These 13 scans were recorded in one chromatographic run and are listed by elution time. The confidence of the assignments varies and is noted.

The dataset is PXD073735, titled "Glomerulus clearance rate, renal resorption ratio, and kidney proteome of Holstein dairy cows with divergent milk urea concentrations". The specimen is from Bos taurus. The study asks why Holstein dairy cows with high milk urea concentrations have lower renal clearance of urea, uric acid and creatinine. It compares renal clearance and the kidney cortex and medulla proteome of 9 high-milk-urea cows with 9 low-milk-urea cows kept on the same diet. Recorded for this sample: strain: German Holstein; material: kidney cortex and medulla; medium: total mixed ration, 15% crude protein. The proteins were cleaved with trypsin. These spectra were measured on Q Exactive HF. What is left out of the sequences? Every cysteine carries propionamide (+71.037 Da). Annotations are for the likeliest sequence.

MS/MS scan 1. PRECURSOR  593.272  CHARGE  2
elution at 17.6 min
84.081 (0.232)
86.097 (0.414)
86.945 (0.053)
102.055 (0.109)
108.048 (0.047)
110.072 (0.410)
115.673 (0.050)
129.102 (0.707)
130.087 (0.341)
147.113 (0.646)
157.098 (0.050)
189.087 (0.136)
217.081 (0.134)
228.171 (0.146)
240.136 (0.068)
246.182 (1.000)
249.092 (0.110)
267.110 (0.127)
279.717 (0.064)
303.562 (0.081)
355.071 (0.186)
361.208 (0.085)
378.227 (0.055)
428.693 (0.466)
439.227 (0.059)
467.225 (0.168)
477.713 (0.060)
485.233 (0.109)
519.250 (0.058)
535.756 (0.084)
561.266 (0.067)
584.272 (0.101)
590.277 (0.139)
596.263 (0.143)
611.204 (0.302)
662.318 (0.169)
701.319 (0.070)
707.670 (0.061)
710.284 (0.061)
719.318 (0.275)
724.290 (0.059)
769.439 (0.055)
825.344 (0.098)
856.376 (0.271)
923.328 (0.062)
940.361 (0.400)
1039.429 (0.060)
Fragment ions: y1 at 147.113; y2 at 246.182; y3 at 361.208; y5 at 590.277; y6 at 719.318; y7 at 856.376; y7²⁺ at 428.693; y8²⁺ at 485.233; y9²⁺ at 535.756; b2 at 217.081; b4 at 467.225; b5 at 596.263; b7 at 825.344; b8 at 940.361; b9 at 1039.429; y1-H2O at 129.102; y1-NH3 at 130.087; y2-H2O at 228.171; b8-NH3 at 923.328; a2 at 189.087; a4 at 439.227; p-H2O²⁺ at 584.272; int(HE) at 267.110; imm(K-NH3) at 84.081; imm(L/I) at 86.097; imm(E) at 102.055; imm(H) at 110.072
First choice: DTIHENDDVK
Assignment confidence: 0.99
Formula: C48H76N14O21; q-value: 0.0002; Protein: Cytochrome b-c1 complex subunit 7 (UQCRB, P00129); Residues: 36-45; Organism: Bos taurus; Peptide ends: one end was not made by the enzyme

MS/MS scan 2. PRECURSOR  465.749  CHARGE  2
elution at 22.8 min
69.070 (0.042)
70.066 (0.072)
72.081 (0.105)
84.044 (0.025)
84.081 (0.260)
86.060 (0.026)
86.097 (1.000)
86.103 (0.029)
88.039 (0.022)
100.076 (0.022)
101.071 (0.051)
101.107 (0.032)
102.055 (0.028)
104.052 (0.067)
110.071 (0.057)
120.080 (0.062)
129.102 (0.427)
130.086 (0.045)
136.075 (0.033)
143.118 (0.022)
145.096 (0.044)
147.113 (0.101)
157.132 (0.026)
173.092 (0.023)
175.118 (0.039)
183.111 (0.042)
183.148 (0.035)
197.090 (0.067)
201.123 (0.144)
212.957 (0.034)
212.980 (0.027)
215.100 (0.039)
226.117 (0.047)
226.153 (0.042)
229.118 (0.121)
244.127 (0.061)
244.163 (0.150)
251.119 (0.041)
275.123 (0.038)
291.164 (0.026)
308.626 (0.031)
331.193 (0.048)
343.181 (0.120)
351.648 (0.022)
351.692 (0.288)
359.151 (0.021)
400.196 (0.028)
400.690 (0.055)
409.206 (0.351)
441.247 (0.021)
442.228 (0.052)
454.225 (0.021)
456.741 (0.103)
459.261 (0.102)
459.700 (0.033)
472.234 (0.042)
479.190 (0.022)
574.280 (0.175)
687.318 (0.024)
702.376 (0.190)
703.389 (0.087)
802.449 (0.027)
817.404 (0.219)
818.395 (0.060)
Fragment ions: y1 at 147.113; y2 at 244.163; y3 at 331.193; y4 at 459.261; y5 at 574.280; y6 at 702.376; y6²⁺ at 351.692; y7 at 817.404; y7²⁺ at 409.206; b2 at 229.118; b4 at 472.234; b6 at 687.318; y1-H2O at 129.102; y1-NH3 at 130.086; y2-H2O at 226.153; y4-H2O at 441.247; y4-NH3 at 442.228; y6-NH3²⁺ at 343.181; y7-H2O²⁺ at 400.196; y7-NH3²⁺ at 400.690; b4-H2O at 454.225; a2 at 201.123; p-H2O²⁺ at 456.741; int(DK) at 244.127; imm(P) at 70.066; imm(Q-NH3) at 84.044; imm(K-NH3) at 84.081; imm(L/I) at 86.097; imm(D) at 88.039; imm(Q) at 101.071; imm(K) at 101.107
First choice: IDKDQSPK
Assignment confidence: 0.99
Formula: C39H67N11O15; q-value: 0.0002; Protein: 3-hydroxyisobutyryl-CoA hydrolase, mitochondrial (HIBCH, Q2HJ73); Residues: 351-358; Organism: Bos taurus; Peptide ends: one end was not made by the enzyme

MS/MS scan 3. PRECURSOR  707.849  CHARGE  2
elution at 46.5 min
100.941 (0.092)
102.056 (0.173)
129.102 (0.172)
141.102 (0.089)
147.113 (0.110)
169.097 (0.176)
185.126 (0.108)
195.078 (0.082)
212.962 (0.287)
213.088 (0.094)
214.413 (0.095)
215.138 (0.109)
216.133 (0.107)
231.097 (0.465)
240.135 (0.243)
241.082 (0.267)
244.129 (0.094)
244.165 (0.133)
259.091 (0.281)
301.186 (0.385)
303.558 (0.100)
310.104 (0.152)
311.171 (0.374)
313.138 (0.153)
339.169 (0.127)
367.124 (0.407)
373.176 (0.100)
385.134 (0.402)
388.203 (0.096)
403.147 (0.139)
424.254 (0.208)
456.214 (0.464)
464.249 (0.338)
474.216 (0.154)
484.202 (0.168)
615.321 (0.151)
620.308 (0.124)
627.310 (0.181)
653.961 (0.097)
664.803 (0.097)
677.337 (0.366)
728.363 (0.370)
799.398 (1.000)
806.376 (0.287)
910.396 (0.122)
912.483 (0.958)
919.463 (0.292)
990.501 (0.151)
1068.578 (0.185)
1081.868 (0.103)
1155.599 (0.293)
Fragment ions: y1 at 147.113; y2 at 244.165; y3 at 301.186; y4 at 464.249; y5 at 627.310; y6 at 728.363; y7 at 799.398; y8 at 912.483; y10 at 1068.578; y11 at 1155.599; b2 at 259.091; b4 at 403.147; y1-H2O at 129.102; b2-H2O at 241.082; b4-H2O at 385.134; b5-H2O at 484.202; a1 at 102.056; a2 at 231.097; int(IA) at 185.126; int(SGV) at 244.129
First choice: EESGVIATYYGPK with an M+1 precursor
Assignment confidence: 0.99
Formula: C64H96N14O22; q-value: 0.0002

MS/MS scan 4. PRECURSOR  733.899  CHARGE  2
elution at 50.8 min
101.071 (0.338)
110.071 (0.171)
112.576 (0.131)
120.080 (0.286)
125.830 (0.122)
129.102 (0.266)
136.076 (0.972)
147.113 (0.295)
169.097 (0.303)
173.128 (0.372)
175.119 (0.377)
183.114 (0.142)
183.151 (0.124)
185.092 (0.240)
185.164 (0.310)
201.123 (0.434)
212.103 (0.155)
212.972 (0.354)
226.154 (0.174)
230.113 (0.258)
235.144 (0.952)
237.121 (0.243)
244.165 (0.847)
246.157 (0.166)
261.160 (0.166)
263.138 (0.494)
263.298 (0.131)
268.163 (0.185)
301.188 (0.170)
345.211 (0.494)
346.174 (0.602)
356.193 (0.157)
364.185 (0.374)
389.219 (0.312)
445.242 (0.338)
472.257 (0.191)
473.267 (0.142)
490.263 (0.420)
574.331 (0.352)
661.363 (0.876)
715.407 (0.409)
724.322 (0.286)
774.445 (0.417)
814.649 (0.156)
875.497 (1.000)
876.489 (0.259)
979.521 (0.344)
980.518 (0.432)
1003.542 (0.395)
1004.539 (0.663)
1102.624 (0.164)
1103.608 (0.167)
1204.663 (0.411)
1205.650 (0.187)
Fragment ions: y1 at 175.119; y6 at 574.331; y7 at 661.363; y8 at 774.445; y9 at 875.497; y10 at 1004.539; y11 at 1103.608; y12 at 1204.663; b2 at 263.138; b3 at 364.185; b3-H2O at 346.174; b4-H2O at 445.242; a2 at 235.144; int(VT-CO) at 173.128; int(VT-H2O) at 183.114; int(VT) at 201.123; int(TGA-H2O) at 212.103; int(TGA) at 230.113; imm(Y) at 136.076
First choice: YVTVQ(deam)TISGTGALR
Assignment confidence: 0.90
Close rivals: YVTVQTISGTGALR with an M+1 precursor [0.05]
Either deamidation, or the instrument picked a heavier isotope.
Formula: C64H107N17O22; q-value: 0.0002

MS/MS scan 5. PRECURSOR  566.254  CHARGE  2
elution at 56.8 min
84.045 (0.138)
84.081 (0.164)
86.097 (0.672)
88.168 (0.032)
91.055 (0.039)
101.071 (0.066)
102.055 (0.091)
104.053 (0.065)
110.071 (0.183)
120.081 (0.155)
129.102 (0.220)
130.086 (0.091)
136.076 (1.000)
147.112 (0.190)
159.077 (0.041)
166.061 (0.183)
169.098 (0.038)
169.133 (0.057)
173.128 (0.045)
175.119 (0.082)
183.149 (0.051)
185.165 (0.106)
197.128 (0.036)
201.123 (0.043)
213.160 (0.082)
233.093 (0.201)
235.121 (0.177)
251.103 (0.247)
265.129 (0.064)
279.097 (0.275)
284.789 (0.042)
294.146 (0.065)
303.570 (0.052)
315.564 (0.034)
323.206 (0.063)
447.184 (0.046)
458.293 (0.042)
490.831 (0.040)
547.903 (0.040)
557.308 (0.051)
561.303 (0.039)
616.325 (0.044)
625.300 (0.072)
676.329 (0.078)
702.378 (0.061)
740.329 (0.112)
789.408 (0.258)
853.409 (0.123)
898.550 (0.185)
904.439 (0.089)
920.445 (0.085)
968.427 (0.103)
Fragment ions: y1 at 147.112; y2 at 294.146; y4 at 625.300; y5 at 740.329; y6 at 853.409; b2 at 279.097; y1-H2O at 129.102; y1-NH3 at 130.086; y4-CH4SO at 561.303; y5-CH4SO at 676.329; y6-CH4SO at 789.408; y7-CH4SO at 904.439; a2 at 251.103; int(LDW(diox)) at 447.184; imm(K-NH3) at 84.081; imm(L/I) at 86.097; imm(M) at 104.053; imm(Y) at 136.076
First choice: YDLDW(diox)LM(ox)K
Assignment confidence: 0.90
Formula: C51H74N10O17S; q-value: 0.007; Protein: Trimethyllysine dioxygenase, mitochondrial (TMLHE, Q0VC74); Residues: 128-135; Organism: Bos taurus

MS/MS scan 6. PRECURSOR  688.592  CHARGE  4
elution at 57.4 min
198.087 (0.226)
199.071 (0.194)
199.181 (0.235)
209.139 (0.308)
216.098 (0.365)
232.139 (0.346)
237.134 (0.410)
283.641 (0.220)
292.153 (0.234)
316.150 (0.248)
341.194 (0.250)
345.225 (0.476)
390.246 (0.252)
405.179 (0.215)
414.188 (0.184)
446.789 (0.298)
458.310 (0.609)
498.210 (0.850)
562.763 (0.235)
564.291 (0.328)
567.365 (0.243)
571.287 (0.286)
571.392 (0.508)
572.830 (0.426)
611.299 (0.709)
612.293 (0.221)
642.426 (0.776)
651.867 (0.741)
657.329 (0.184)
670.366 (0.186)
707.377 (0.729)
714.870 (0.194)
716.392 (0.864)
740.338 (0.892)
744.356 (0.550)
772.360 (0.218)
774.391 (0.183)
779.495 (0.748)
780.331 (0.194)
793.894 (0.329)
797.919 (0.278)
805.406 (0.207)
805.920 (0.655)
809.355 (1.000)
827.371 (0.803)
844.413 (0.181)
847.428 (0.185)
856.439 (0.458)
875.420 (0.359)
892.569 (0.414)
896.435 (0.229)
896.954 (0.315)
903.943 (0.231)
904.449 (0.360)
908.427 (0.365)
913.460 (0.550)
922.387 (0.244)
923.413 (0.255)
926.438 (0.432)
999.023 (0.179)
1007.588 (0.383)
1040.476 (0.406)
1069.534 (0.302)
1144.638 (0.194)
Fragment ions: -
First choice: no confident match

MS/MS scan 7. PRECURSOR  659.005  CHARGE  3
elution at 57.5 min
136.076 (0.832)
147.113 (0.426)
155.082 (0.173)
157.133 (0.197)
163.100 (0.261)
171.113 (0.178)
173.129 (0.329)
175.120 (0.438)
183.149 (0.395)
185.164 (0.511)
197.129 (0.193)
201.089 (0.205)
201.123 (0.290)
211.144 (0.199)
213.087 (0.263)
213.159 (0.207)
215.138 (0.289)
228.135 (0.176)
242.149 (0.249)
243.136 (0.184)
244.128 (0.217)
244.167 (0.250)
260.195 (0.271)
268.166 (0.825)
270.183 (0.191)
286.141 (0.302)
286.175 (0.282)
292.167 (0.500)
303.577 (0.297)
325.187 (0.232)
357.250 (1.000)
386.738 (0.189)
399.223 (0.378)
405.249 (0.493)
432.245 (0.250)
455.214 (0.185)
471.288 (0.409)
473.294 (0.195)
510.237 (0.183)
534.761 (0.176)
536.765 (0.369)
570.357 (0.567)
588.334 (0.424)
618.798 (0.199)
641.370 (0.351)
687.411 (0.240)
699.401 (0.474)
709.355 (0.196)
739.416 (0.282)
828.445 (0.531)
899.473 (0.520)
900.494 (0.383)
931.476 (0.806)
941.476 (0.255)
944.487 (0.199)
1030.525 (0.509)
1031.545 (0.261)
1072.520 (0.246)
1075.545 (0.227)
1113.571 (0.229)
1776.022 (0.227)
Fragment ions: y1 at 147.113; y2 at 260.195; y3 at 357.250; y4 at 471.288; y5 at 570.357; y6 at 699.401; y7 at 828.445; y8 at 899.473; b2 at 292.167; b3 at 405.249; b9 at 1075.545; int(NPL) at 325.187; int(PIED) at 455.214; imm(Y) at 136.076
First choice: YKIPIEDSEAEEVNPLK with an M+1 precursor
Assignment confidence: 0.99
Formula: C88H140N20O31; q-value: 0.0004; Protein: Elongator complex protein 1 (ELP1, E1BBQ3); Residues: 486-502; Organism: Bos taurus

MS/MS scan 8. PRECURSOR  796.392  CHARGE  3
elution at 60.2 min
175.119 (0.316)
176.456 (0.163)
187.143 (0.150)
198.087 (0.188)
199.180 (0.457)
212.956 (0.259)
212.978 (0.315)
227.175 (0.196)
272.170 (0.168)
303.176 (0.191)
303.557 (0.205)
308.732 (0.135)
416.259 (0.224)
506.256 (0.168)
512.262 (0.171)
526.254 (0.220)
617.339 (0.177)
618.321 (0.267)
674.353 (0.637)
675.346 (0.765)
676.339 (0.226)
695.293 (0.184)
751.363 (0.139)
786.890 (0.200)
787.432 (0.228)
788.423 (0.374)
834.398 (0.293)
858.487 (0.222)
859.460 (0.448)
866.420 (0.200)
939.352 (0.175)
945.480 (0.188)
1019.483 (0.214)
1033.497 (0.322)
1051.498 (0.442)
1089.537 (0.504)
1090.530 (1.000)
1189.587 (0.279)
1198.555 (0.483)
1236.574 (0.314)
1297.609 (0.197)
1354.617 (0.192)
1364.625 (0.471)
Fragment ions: y1 at 175.119; y2 at 303.176; y3 at 416.259; y5 at 618.321; y6 at 675.346; y7 at 788.423; y8 at 859.460; y9 at 1033.497; y10 at 1090.530; y11 at 1189.587; b4 at 512.262; b8 at 866.420; b10 at 1051.498; b10²⁺ at 526.254; b11 at 1198.555; b12 at 1297.609
First choice: FLHNPAADQGFVGCALGSN(deam)IQR
Assignment confidence: 0.95
Formula: C104H159N31O32S; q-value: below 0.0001; Protein: Methanethiol oxidase (SELENBP1, Q2KJ32); Residues: 255-276; Organism: Bos taurus

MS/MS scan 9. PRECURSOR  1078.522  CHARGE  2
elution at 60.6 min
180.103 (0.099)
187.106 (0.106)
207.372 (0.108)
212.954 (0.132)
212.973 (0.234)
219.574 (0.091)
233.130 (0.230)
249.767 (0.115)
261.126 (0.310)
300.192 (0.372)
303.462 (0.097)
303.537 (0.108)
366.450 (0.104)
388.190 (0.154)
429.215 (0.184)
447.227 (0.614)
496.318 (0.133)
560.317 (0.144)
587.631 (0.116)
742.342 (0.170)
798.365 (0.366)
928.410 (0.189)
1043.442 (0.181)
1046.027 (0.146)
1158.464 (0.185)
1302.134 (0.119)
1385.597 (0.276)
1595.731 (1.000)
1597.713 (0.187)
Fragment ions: y6 at 742.342; y8 at 928.410; y9 at 1043.442; y10 at 1158.464; y13 at 1385.597; y15 at 1595.731; y15²⁺ at 798.365; b2 at 187.106; b3 at 300.192; b4 at 447.227; b5 at 560.317; b4-H2O at 429.215; p-CH4SO²⁺ at 1046.027; int(IM(ox)-CO) at 233.130; int(IM(ox)) at 261.126
First choice: SVIM(ox)LPLGAVDDGEHSQNEK with an M+1 precursor
Assignment confidence: 0.90
Formula: C90H147N25O34S; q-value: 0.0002; Protein: Carnosine dipeptidase 1 (CNDP1, F1MWP9); Residues: 464-483; Organism: Bos taurus

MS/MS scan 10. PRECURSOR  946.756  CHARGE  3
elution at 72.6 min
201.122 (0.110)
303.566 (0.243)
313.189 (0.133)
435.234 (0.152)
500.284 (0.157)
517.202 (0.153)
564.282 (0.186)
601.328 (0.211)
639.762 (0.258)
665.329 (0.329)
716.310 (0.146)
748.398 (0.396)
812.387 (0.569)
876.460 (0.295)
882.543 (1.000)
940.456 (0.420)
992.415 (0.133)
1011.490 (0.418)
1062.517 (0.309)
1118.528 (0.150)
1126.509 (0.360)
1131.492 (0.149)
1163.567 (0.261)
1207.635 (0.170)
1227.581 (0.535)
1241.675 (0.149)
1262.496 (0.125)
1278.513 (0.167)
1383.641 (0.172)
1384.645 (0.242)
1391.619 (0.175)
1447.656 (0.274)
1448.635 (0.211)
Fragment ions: y3 at 435.234; y4 at 564.282; y5 at 665.329; y6 at 812.387; y7 at 940.456; y8 at 1011.490; y9 at 1126.509; y10 at 1227.581; y12 at 1447.656; b10 at 1278.513; b10²⁺ at 639.762; b11 at 1391.619; b12 at 1448.635; y4-CH4SO at 500.284; y5-CH4SO at 601.328; y6-CH4SO at 748.398; y7-CH4SO at 876.460; y9-CH4SO at 1062.517; y10-CH4SO at 1163.567; b12-NH3²⁺ at 716.310; a2 at 201.122
First choice: LDW(diox)SHNFTNMLGYTDAQFTELM(ox)R
Assignment confidence: 0.55
Close rivals: LDWSHNFTNM(diox)LGYTDAQFTELM(ox)R [0.25]; none of these [0.20]
Positional isomers that this scan does not fully resolve.

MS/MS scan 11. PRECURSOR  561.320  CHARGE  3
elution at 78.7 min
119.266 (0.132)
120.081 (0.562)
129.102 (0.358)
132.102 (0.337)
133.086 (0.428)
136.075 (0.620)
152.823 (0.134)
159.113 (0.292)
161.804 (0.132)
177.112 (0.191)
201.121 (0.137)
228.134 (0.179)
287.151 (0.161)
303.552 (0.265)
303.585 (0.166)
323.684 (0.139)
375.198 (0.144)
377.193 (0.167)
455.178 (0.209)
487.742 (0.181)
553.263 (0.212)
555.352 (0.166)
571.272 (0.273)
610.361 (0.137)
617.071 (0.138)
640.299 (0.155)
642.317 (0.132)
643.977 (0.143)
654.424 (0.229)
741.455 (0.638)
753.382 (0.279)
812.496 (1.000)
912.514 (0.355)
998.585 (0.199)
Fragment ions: y1 at 132.102; y5 at 555.352; y6 at 654.424; y7 at 741.455; y8 at 812.496; y10 at 998.585; b5 at 571.272; b4-NH3 at 455.178; b5-H2O at 553.263; b7-H2O at 753.382
First choice: QIDDVLSVASVRPAVL
Assignment confidence: 0.90
Formula: C74H128N20O24; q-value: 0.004; Protein: Aldo-keto reductase family 1 member A1 (AKR1A1, Q3ZCJ2); Residues: 168-183; Organism: Bos taurus; Peptide ends: one end was not made by the enzyme

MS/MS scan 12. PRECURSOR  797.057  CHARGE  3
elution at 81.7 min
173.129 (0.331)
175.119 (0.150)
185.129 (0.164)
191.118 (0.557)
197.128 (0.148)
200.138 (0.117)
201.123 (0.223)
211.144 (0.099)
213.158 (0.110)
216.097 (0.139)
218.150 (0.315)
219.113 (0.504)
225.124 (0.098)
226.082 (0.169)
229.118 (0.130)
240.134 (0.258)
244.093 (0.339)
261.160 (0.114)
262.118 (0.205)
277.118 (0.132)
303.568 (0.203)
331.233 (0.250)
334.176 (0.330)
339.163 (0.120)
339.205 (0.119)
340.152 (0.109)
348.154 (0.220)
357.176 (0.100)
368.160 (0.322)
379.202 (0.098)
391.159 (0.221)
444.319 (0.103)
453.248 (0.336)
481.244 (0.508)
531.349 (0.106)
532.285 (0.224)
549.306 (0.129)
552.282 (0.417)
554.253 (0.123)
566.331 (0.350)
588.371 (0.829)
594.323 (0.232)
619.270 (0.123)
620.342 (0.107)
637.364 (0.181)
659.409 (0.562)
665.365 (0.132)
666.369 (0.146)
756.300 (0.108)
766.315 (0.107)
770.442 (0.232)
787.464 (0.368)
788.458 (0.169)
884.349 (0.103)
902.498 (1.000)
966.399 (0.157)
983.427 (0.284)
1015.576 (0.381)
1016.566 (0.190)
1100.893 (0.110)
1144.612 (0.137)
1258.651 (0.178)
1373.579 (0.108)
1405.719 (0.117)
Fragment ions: y2 at 218.150; y3 at 331.233; y4 at 444.319; y5 at 531.349; y6 at 588.371; y7 at 659.409; y8 at 787.464; y9 at 902.498; y10 at 1015.576; y11 at 1144.612; y12 at 1258.651; y13 at 1405.719; b2 at 219.113; b3 at 348.154; b6 at 756.300; b8 at 983.427; b11 at 1373.579; y2-H2O at 200.138; y2-NH3 at 201.123; y8-NH3 at 770.442; b8-NH3 at 966.399; a2 at 191.118; int(LA) at 185.129; int(AGS) at 216.097; int(NE-H2O) at 226.082; int(LD) at 229.118; int(NE) at 244.093; int(FN) at 262.118; int(FE) at 277.118; int(NEL-H2O) at 339.163; int(NEL) at 357.176; int(EFN) at 391.159
First choice: AFEFNM(ox)QVFNELDQAGSLLAK with an M+1 precursor
Assignment confidence: 0.99
Formula: C107H162N26O34S; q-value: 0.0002; Protein: heme oxygenase (biliverdin-producing) (HMOX2, F1MTY9); Residues: 246-266; Organism: Bos taurus

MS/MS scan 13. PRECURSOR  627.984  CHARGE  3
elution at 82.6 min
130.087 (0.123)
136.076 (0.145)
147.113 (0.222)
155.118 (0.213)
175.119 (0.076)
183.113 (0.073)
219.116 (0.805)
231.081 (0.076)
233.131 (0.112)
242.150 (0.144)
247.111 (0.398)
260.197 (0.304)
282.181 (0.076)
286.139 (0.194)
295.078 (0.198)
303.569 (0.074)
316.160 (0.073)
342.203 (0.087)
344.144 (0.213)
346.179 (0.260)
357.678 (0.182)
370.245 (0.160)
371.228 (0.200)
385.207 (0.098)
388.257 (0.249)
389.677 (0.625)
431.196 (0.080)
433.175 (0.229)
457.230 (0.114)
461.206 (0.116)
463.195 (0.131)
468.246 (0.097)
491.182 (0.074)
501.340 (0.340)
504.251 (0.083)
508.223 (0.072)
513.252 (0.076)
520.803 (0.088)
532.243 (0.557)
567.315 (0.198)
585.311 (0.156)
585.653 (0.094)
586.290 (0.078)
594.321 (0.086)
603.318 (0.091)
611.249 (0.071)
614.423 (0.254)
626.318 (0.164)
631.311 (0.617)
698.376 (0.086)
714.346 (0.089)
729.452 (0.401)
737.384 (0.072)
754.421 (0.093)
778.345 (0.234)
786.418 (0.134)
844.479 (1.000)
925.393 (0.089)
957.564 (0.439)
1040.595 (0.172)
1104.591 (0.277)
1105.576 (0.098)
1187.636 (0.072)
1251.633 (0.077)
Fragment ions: y1 at 147.113; y2 at 260.197; y3 at 388.257; y4 at 501.340; y5 at 614.423; y6 at 729.452; y7 at 844.479; y8 at 957.564; y10 at 1251.633; y10²⁺ at 626.318; b2 at 247.111; b3 at 346.179; b4 at 461.206; b5 at 532.243; b6 at 631.311; b8 at 925.393; y1-NH3 at 130.087; y3-H2O at 370.245; y3-NH3 at 371.228; b2-CH4SO at 183.113; b3-CH4SO at 282.181; b5-CH4SO at 468.246; b6-CH4SO at 567.315; a2 at 219.116; a5 at 504.251; a6 at 603.318; int(LQ) at 242.150; int(VDA) at 286.139; int(MM(diox)) at 295.078; int(DLL) at 342.203; int(LDD) at 344.144; int(VVDA) at 385.207; int(LDDL) at 457.230
First choice: M(ox)VVDAVMM(diox)LDDLLQLK
Assignment confidence: 0.75
Close rivals: M(ox)VVDAVM(diox)MLDDLLQLK [0.15]
Positional isomers that this scan does not fully resolve.
Protein: T-complex protein 1 subunit eta (CCT7, Q2NKZ1); Residues: 178-193; Organism: Bos taurus